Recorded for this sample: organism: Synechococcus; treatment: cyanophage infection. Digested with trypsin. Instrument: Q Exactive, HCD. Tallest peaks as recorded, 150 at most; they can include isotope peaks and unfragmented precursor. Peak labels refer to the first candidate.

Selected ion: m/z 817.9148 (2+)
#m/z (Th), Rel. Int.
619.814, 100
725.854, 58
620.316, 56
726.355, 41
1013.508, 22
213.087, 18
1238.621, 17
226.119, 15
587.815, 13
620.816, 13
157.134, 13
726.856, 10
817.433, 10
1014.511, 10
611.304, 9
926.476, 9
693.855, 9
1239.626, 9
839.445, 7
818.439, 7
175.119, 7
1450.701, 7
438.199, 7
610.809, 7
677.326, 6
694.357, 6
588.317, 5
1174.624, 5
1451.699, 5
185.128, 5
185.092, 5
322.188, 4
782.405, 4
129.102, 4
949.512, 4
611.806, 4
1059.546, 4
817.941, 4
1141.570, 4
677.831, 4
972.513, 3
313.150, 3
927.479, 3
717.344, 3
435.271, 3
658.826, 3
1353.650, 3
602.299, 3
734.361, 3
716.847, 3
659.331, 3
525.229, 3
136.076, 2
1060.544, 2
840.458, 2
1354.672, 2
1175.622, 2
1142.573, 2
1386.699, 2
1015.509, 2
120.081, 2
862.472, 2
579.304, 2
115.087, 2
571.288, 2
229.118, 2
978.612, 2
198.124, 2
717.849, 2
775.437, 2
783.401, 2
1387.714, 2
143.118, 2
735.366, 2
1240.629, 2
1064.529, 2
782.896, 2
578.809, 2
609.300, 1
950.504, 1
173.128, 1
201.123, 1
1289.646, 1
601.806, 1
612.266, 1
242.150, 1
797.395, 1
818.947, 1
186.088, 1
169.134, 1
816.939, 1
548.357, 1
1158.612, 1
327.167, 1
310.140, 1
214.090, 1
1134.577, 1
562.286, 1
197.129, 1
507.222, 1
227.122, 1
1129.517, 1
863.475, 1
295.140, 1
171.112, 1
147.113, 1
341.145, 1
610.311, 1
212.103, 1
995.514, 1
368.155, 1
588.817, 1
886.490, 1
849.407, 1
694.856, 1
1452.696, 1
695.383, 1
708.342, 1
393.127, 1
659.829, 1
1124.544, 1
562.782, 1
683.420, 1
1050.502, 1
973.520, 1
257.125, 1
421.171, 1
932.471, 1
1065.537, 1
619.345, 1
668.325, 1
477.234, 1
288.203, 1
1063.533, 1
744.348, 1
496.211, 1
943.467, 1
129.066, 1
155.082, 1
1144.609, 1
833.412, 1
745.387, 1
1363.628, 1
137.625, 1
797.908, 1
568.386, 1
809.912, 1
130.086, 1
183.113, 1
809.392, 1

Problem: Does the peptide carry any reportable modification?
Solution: Yes, this peptide has oxidation on M11.

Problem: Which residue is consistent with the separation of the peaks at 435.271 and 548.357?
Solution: That is a gap of 113.086, so it matches leucine or isoleucine (L/I) (residue mass 113.084).

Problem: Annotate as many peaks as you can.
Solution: y1+ = 175.119 | y2+ = 322.188 | y3+ = 435.271 | y4+ = 548.357 | y7+ = 839.445 | y8+ = 926.476 | y9+ = 1013.508 | y10+ = 1141.570 | y10++ = 571.288 | y11+ = 1238.621 | y11++ = 619.814 | y12+ = 1353.650 | y12++ = 677.326 | y13+ = 1450.701 | y13++ = 725.854 | b2+ = 185.128 | y9-CH4SO+ = 949.512 | y10-NH3+ = 1124.544 | y10-H2O++ = 562.286 | y11-CH4SO+ = 1174.624 | y11-CH4SO++ = 587.815 | y11-H2O++ = 610.809 | y11-NH3++ = 611.304 | y12-CH4SO+ = 1289.646 | y12-H2O++ = 668.325 | y13-CH4SO+ = 1386.699 | y13-CH4SO++ = 693.855 | y13-H2O++ = 716.847 | y13-NH3++ = 717.344 | a2+ = 157.134 | internal-PD-CO = 185.092 | internal-PQ-CO = 198.124 | internal-PD = 213.087 | internal-PQ = 226.119 | internal-PQS-H2O = 295.140 | internal-PDP = 310.140 | internal-PQS = 313.150 | internal-DPQ = 341.145 | internal-PDPQ = 438.199 | internal-PDPQS = 525.229 | internal-PDPQSS = 612.266 | imm(F) = 120.081 | internal-PD iso1 = 214.090 | internal-PQ iso1 = 227.122 | y11-CH4SO++ iso1 = 588.317 | y11-CH4SO++ iso2 = 588.817 | y11-NH3++ iso1 = 611.806 | y11++ iso1 = 620.316 | y11++ iso2 = 620.816 | y12++ iso1 = 677.831 | y13-CH4SO++ iso1 = 694.357 | y13-CH4SO++ iso2 = 694.856 | y13-NH3++ iso1 = 717.849 | y13++ iso1 = 726.355 | y13++ iso2 = 726.856 | y8+ iso1 = 927.479 | y9+ iso1 = 1014.511 | y9+ iso2 = 1015.509 | y10+ iso1 = 1142.573 | y11-CH4SO+ iso1 = 1175.622 | y11+ iso1 = 1239.626 | y11+ iso2 = 1240.629 | y13-CH4SO+ iso1 = 1387.714 | y13+ iso1 = 1451.699 | y13+ iso2 = 1452.696

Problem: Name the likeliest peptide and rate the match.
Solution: AIPDPQSSGSM[Oxidation]LLFR (99%)